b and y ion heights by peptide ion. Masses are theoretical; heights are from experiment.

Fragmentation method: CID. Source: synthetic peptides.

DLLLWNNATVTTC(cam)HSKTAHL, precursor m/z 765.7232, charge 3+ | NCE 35
229.118 3 b(2)
269.161 1 y(2)
285.174 1 y(5)++
328.690 1 y(6)++
340.198 1 y(3)
342.202 13 b(3)
397.219 1 y(7)++
441.246 1 y(4)
455.286 7 b(4)
477.235 1 y(8)++
527.759 4 y(9)++
569.341 3 y(5)
578.282 2 y(10)++
627.817 5 y(11)++
641.366 5 b(5)
656.373 10 y(6)
678.340 7 y(12)++
713.859 4 y(13)++
755.409 3 b(6)
793.432 3 y(7)
820.398 2 b(14)++
827.902 17 y(15)++
863.914 2 b(15)++
869.452 3 b(7)
920.942 100 y(16)++
940.489 6 b(8)
953.462 1 y(8)
977.484 55 y(17)++
978.486 8 b(17)++
1034.026 14 y(18)++
1041.536 2 b(9)
1054.510 2 y(9)
1082.534 5 b(19)++
1090.568 4 y(19)++
1140.605 2 b(10)
1155.557 2 y(10)
1241.652 1 b(11)
1254.626 1 y(11)
1342.700 1 b(12)

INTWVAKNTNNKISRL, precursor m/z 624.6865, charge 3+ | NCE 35
188.121 1 y(3)++
228.134 8 b(2)
288.203 4 y(2)
308.711 1 y(5)++
329.182 9 b(3)
365.732 2 y(6)++
375.235 7 y(3)
407.235 1 b(7)++
422.754 1 y(7)++
464.256 2 b(8)++
473.277 5 y(8)++
488.319 30 y(4)
514.780 1 b(9)++
515.261 10 b(4)
530.299 8 y(9)++
571.801 8 b(10)++
594.346 20 y(10)++
614.330 9 b(5)
616.414 16 y(5)
628.823 1 b(11)++
629.865 8 y(11)++
679.399 71 y(12)++
685.367 2 b(6)
692.870 2 b(12)++
730.457 6 y(6)
749.412 5 b(13)++
772.439 67 y(13)++
813.462 3 b(7)
822.963 100 y(14)++
844.500 15 y(7)
870.979 8 b(15)++
879.984 29 y(15)++
927.505 1 b(8)
945.548 3 y(8)
1028.552 1 b(9)
1059.591 3 y(9)
1142.595 1 b(10)
1187.686 1 y(10)
1256.638 1 b(11)
1258.723 1 y(11)
1543.870 1 y(13)

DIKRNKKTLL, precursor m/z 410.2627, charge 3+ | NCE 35
132.102 12 y(1)
179.110 1 b(3)++
229.118 6 b(2)
245.186 5 y(2)
257.161 2 b(4)++
301.715 3 y(5)++
314.182 4 b(5)++
346.234 5 y(3)
357.213 19 b(3)
378.230 13 b(6)++
436.787 8 y(7)++
442.277 14 b(7)++
474.329 9 y(4)
492.801 23 b(8)++
500.835 78 y(8)++
513.314 4 b(4)
549.343 100 b(9)++
557.377 13 y(9)++
602.424 3 y(5)
627.357 1 b(5)
716.466 1 y(6)
755.452 2 b(6)
872.568 1 y(7)
883.547 1 b(7)

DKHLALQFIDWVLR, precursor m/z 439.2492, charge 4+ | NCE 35
144.605 1 y(2)++
175.119 2 y(1)
189.108 1 b(5)+++
191.098 1 b(3)++
194.139 2 y(3)++
244.129 1 b(2)
269.489 1 b(7)+++
283.158 1 b(5)++
287.179 14 y(4)++
288.203 48 y(2)
318.512 2 b(8)+++
339.700 1 b(6)++
344.692 12 y(5)++
356.206 48 b(9)+++
381.188 2 b(3)
387.271 24 y(3)
394.549 26 b(10)+++
403.730 11 b(7)++
456.575 12 b(11)+++
474.769 37 y(7)++
477.264 100 b(8)++
489.598 27 b(12)+++
494.272 1 b(4)
504.289 1 y(12)+++
527.293 3 b(13)+++
533.806 21 b(9)++
546.987 1 y(13)+++
565.309 1 b(5)
573.351 16 y(4)
591.319 35 b(10)++
595.340 1 y(9)++
678.393 1 b(6)
684.359 34 b(11)++
687.401 1 y(11)++
688.378 46 y(5)
733.893 3 b(12)++
801.462 1 y(6)
806.452 1 b(7)
953.520 1 b(8)

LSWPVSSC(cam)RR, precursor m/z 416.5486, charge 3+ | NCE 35
166.114 1 y(2)++
175.119 10 y(1)
201.123 12 b(2)
246.129 2 y(3)++
289.645 1 y(4)++
331.220 4 y(2)
333.161 3 y(5)++
387.203 11 b(3)
431.222 39 y(7)++
484.255 2 b(4)
491.251 2 y(3)
524.261 100 y(8)++
537.263 2 b(9)++
567.777 65 y(9)++
583.324 2 b(5)
665.315 2 y(5)
670.356 1 b(6)
757.388 1 b(7)
764.383 1 y(6)

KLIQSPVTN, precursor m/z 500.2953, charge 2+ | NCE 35
234.108 41 y(2)
242.168 8 b(4)++
242.186 8 b(2)
333.177 3 y(3)
334.211 1 b(6)++
355.270 20 b(3)
430.230 37 y(4)
434.269 41 b(8)++
483.329 100 b(4)
517.262 45 y(5)
570.361 46 b(5)
645.320 22 y(6)
667.414 11 b(6)
758.404 15 y(7)
766.482 86 b(7)
867.530 77 b(8)
871.488 8 y(8)

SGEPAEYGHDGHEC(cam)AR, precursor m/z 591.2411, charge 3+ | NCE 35
175.119 2 y(1)
203.597 1 y(3)++
246.156 9 y(2)
268.118 1 y(4)++
274.103 74 b(3)
336.648 3 y(5)++
365.158 34 y(6)++
371.156 4 b(4)
406.187 11 y(3)
422.672 13 y(7)++
442.193 12 b(5)
491.201 23 y(8)++
519.712 77 y(9)++
522.207 3 b(10)++
535.229 30 y(4)
550.718 8 b(11)++
571.236 35 b(6)
601.244 92 y(10)++
619.247 14 b(12)++
665.765 90 y(11)++
672.288 7 y(5)
683.768 3 b(13)++
701.284 100 y(12)++
729.310 14 y(6)
734.299 10 b(7)
763.784 8 b(14)++
791.321 3 b(8)
799.302 3 b(15)++
814.331 46 y(14)++
842.842 23 y(15)++
844.337 9 y(7)
928.380 2 b(9)
981.396 2 y(8)
1038.417 3 y(9)
1043.406 11 b(10)
1100.428 1 b(11)
1201.480 2 y(10)

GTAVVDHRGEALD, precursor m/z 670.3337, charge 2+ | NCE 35
230.114 2 b(3)
247.129 2 y(2)
318.166 1 y(3)
329.182 9 b(4)
399.199 4 y(7)++
428.250 7 b(5)
447.209 3 y(4)
447.233 3 b(9)++
456.712 5 y(8)++
504.230 3 y(5)
506.246 15 y(9)++
511.754 35 b(10)++
543.277 7 b(6)
547.273 55 b(11)++
555.781 19 y(10)++
591.299 25 y(11)++
603.815 100 b(12)++
641.823 23 y(12)++
660.331 36 y(6)
680.336 5 b(7)
797.390 43 y(7)
836.437 10 b(8)
893.459 1 b(9)
912.417 45 y(8)
1011.485 47 y(9)
1022.501 5 b(10)
1093.538 4 b(11)
1110.554 6 y(10)
1181.591 2 y(11)